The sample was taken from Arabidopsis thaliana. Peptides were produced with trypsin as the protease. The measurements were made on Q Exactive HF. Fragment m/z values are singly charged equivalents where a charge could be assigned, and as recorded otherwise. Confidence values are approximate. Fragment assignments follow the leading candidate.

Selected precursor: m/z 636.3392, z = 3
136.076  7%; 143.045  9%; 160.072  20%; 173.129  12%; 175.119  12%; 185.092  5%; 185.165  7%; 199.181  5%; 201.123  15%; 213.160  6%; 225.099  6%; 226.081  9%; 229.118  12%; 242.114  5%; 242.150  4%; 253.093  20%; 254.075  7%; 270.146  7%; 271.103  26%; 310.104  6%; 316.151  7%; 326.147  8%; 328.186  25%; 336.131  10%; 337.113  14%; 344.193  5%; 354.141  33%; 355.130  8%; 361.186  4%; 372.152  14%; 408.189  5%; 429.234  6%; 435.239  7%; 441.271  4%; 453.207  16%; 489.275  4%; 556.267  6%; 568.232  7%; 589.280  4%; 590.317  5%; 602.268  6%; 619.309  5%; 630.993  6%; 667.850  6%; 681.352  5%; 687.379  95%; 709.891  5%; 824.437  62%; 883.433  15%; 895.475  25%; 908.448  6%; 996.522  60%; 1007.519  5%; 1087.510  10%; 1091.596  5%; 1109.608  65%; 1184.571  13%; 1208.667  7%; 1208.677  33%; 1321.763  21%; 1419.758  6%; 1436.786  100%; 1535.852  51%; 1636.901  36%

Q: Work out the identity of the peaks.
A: y1+ 175.119, y4+ 489.275, y6+ 687.379, y6++ 344.193, y7+ 824.437, y8+ 895.475, y9+ 996.522, y10+ 1109.608, y11+ 1208.677, y12+ 1321.763, y13+ 1436.786, y14+ 1535.852, y15+ 1636.901, b1+ 143.045, b2+ 271.103, b3+ 372.152, y10-H2O+ 1091.596, y13-NH3+ 1419.758, y13-H2O++ 709.891, b2-H2O+ 253.093, b2-NH3+ 254.075, b3-H2O+ 354.141, b4-H2O+ 453.207, b5-H2O+ 568.232, int. TV-CO 173.129, int. LV-CO 185.165, int. TV 201.123, int. LV 213.160, int. DL 229.118, int. TVD 316.151, int. VDL 328.186, int. TVDL 429.234, int. DLVL 441.271

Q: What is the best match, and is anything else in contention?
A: [Formyl]-NQTVDLVLTAHPTQSVR (probable)

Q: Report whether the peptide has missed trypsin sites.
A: Missed sites: 0.

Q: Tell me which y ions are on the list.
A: y1, y4, y6, y7, y8, y9, y10, y11, y12, y13, y14 and y15.